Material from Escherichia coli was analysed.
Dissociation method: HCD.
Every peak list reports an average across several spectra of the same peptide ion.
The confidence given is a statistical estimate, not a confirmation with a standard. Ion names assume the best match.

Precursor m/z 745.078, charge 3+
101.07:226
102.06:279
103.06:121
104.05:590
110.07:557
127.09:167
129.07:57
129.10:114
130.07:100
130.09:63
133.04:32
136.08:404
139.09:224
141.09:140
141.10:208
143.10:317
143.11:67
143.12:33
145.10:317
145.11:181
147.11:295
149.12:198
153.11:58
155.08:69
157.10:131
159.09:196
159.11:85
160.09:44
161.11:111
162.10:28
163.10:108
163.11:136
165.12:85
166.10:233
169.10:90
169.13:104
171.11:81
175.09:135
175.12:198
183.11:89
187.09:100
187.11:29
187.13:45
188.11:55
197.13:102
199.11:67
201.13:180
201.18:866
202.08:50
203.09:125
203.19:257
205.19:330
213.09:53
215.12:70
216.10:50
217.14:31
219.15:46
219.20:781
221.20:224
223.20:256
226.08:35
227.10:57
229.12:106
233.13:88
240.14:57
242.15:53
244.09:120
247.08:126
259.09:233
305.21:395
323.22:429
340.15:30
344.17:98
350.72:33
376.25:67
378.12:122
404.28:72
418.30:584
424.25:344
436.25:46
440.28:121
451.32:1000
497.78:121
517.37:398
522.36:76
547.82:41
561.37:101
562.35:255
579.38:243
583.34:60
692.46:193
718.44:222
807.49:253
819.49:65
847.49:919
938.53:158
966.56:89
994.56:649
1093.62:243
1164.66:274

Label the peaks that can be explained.
mz,ion
451.32,y1 +K[iTRAQ8plex]
579.38,y2 +Q
692.46,y3 +L
807.49,y4 +D
938.53,y5 +M
418.30,b1 +[iTRAQ8plex]-L
517.37,b2 +V
718.44,b4 +SN
847.49,b5 +E
994.56,b6 +F
1093.62,b7 +V
1164.66,b8 +A
561.37,y2-H2O
562.35,y2-NH3
819.49,a5
966.56,a6
378.12,int. MMD
101.07,imm. Q
102.06,imm. E
104.05,imm. M
305.21,tag ion

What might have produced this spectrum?
1. [iTRAQ8plex]-LVSNEFVAMMDLQK[iTRAQ8plex] (0.99)

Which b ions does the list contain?
b1, b2, b4, b5, b6, b7 and b8.

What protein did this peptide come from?
Nucleoside permease NupC (nupC, P0AFF2), residues 317 to 330.

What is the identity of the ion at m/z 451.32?
m/z: 451.32 | Ion: y1 | Description: the last residue (K), charge 1+